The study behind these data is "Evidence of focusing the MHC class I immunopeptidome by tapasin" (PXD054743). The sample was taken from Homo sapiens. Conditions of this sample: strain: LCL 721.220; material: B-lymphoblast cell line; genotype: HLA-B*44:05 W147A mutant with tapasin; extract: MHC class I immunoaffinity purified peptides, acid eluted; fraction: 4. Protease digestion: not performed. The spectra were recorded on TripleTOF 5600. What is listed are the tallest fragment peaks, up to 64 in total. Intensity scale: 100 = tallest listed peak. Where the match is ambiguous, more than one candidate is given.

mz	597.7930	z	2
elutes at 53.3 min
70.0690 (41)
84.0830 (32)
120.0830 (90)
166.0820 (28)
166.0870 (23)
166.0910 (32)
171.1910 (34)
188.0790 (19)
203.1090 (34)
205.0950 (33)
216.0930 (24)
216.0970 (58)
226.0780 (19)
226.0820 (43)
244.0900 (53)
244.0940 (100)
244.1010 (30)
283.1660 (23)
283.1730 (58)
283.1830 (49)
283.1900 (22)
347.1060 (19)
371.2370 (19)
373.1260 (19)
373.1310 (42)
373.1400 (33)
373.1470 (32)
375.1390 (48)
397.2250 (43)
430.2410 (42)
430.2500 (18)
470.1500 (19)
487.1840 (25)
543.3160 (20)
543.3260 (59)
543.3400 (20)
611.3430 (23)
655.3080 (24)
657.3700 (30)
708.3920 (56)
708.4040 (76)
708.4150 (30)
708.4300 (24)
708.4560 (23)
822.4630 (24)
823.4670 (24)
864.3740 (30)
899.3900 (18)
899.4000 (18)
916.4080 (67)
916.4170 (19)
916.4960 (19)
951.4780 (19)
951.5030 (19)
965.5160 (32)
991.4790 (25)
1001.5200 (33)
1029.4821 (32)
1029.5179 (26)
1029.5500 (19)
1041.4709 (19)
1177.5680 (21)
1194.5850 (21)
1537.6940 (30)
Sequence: NEENPGKFLF
Probability: 99%
Modified residues: none
Theoretical neutral mass: 1193.5717 Da
Precursor mass error: -0.2 ppm
Matched intensity: 44%
Bond coverage: 6 of 9
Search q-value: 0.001
Species: Homo sapiens
Measured neutral mass: 1193.571 Da
Residues whose order the peaks leave open: N1-E2, G6-F8
Annotation:
  244.09 b2
  120.08 imm(F)
  708.40 y6
  543.33 internal PGKFL
  283.17 internal PGK
  216.10 a2
  397.23 internal NPGK
  226.08 b2-H2O
  373.13 b3
  1001.52 a9
  373.14 internal EEN
  1029.48 b9
  84.08 imm(K-NH3)
  487.18 b4
  822.46 y7
  823.47 y7 isotope
  611.34 y5
  166.09 y1
  1194.59 p
  470.15 b4-NH3
  951.50 y8
  916.42 b8
  899.39 b8-NH3
  430.25 internal PGKF